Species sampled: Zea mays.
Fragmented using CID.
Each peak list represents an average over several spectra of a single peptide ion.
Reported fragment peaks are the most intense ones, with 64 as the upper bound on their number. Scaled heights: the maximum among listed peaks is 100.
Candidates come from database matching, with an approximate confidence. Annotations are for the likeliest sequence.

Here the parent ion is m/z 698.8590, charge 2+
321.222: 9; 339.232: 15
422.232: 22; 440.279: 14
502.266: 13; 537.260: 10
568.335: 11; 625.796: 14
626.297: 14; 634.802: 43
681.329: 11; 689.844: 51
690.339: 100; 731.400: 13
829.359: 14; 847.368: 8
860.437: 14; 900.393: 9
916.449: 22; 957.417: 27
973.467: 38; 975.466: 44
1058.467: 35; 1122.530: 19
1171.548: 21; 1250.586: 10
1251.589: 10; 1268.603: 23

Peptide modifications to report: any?
No, none to report.

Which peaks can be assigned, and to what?
  690.339 parent-NH3++
  689.844 parent-H2O++
  975.466 b9
  634.802 y11++
  1058.467 y9
  957.417 y8
  1268.603 y11
  422.232 y3
  1171.548 y10
  1122.530 b10
  339.232 b3
  440.279 b4
  860.437 b8
  829.359 y6
  626.297 y11-NH3++
  625.796 b11++
  731.400 b7
  568.335 b6
  1251.589 y11-NH3
  1250.586 b11
  537.260 y4
  900.393 y7
  321.222 b3-H2O

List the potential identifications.
#1 KPLTGAYEDFQK - 99%